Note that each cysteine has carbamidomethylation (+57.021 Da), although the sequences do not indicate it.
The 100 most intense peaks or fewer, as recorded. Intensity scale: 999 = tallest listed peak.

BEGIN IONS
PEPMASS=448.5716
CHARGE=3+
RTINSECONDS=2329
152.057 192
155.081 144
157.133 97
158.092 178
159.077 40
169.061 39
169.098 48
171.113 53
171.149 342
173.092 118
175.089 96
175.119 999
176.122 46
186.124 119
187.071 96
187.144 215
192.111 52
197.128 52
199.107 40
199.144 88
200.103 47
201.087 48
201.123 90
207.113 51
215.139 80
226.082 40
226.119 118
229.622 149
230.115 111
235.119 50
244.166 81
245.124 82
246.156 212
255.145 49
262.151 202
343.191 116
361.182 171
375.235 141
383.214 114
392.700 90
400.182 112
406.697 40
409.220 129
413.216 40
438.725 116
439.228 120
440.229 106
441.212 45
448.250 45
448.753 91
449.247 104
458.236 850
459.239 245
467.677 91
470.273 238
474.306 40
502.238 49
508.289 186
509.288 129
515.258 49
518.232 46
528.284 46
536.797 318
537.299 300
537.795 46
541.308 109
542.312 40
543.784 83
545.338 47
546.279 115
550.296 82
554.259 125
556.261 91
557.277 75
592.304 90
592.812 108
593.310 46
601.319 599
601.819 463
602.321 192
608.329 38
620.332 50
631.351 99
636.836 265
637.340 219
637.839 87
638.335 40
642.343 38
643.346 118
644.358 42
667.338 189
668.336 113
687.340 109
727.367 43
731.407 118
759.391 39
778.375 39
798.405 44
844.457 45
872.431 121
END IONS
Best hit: AAENARGEAVISR
Confidence in the match: very strong
Modified residues: none
Molecular formula: C54H94N20O20
Matched intensity: 36%
Cleavages seen: 9 of 12
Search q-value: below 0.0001
Observed mass: 1342.693 Da
Stretches of unproven order: N4-R6, G7-E8
Ions assigned: y1-NH3 (158.092) | y1 (175.119) | y1 iso1 (176.122) | y2-NH3 (245.124) | y2 (262.151) | y3 (375.235) | y4 (474.306) | y10-NH3++ (528.284) | y10++ (536.797) | y10++ iso1 (537.299) | y10++ iso2 (537.795) | y5 (545.338) | y11-NH3++ (592.812) | y11-NH3++ iso1 (593.310) | y11++ (601.319) | y11++ iso1 (601.819) | y11++ iso2 (602.321) | y12++ (636.836) | y12++ iso1 (637.340) | y12++ iso2 (637.839) | y12++ iso3 (638.335) | y7 (731.407)

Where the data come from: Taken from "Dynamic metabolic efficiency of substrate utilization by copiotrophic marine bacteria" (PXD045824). Organisms in this study: Alteromonas macleodii and Ruegeria pomeroyi DSS-3. Sample conditions: strain: DSS-3; material: cells; medium: glucose + acetate. enzyme=trypsin. Instrument: Orbitrap Fusion.